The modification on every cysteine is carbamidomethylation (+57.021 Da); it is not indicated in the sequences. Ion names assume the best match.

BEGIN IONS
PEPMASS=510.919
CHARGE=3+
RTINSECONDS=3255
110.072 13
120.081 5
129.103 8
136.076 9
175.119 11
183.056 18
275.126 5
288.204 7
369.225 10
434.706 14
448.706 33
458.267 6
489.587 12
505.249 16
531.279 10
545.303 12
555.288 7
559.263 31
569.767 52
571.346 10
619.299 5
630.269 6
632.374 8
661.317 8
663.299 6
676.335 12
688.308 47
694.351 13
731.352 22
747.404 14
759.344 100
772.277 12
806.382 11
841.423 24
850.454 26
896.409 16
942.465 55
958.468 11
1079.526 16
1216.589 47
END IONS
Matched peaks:
559.263  b4
688.308  b5
759.344  b6
896.409  b7
448.706  b7^2
505.249  b8^2
569.767  b9^2
619.299  b10^2
129.103  y1-H2O
571.346  y5-CH4SO
731.352  a6
489.587  precursor-CH4SO^3
110.072  imm H
Call: RWTDEAHIEVM[Oxidation]K, very high
Mods: oxidation on M11
Explained intensity: 49%
Bond coverage: 7 of 11

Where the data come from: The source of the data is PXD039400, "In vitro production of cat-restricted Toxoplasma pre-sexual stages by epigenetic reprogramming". The study's record names Homo sapiens and Toxoplasma gondii RH. Experimental condition: strain: RH AP2XII-1 mAID / AP2XI-2 mAID; material: infected human foreskin fibroblast cells; genotype: AP2XII-1 and AP2XI-2 conditional double knockdown (auxin-inducible degron); treatment: indole-3-acetic acid (AP2 depletion); time: 48 h; medium: DMEM with 10% fetal bovine serum. Proteins were proteolysed with trypsin. MS/MS acquired on Q Exactive HF.